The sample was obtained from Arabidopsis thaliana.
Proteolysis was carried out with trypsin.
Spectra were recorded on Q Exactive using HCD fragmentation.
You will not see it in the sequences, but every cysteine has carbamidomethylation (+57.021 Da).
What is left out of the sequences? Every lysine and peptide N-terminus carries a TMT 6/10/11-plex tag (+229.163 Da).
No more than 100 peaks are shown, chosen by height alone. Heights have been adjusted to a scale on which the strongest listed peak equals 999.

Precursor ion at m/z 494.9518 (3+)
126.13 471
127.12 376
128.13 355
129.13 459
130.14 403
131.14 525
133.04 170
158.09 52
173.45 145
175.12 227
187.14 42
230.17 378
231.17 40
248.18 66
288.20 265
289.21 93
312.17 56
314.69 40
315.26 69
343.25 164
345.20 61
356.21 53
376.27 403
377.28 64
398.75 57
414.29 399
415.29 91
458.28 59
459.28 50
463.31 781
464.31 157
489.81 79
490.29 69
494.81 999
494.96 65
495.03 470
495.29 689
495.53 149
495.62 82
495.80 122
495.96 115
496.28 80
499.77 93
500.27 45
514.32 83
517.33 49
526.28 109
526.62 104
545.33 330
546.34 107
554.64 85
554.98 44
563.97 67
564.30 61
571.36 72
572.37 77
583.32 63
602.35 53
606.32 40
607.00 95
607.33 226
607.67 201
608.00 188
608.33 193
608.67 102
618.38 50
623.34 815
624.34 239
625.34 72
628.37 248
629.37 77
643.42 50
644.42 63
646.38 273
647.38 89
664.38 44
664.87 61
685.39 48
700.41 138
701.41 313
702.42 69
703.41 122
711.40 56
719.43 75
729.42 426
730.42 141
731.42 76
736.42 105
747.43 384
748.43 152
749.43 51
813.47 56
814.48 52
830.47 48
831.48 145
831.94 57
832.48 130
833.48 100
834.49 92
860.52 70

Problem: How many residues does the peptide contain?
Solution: It contains 9 residues.

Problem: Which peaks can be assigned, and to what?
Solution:
* 376.27 = y_1
* 463.31 = y_2
* 623.34 = y_3
* 312.17 = y_3^2
* 736.42 = y_4
* 343.25 = b_1
* 414.29 = b_2
* 545.33 = b_3
* 646.38 = b_4
* 747.43 = b_5
* 606.32 = y_3-NH3
* 526.28 = y_7-H2O^2
* 628.37 = b_4-H2O
* 729.42 = b_5-H2O
* 315.26 = a_1
* 517.33 = a_3
* 719.43 = a_5
* 133.04 = imm. C(cam)
* 230.17 = whole tag
* 126.13 = tag reporter
* 127.12 = tag reporter
* 128.13 = tag reporter
* 129.13 = tag reporter
* 130.14 = tag reporter
* 131.14 = tag reporter
* 231.17 = whole tag 13C
* 377.28 = y_1 13C
* 415.29 = b_2 13C
* 464.31 = y_2 13C
* 624.34 = y_3 13C
* 625.34 = y_3 13C2
* 629.37 = b_4-H2O 13C
* 647.38 = b_4 13C
* 730.42 = b_5-H2O 13C
* 731.42 = b_5-H2O 13C2
* 748.43 = b_5 13C
* 749.43 = b_5 13C2

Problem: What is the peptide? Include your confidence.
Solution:
- IAMTTLCSK (firm)

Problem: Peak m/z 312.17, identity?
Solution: m/z 312.17 is assigned as y_3^2, that is, the last 3 residues (CSK), charge 2+.

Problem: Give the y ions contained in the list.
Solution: y1, y2, y3 and y4.

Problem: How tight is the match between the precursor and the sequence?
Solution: Using the theoretical m/z of 494.9523, one obtains an error of -1.1 ppm.

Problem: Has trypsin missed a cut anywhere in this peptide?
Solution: No site was missed.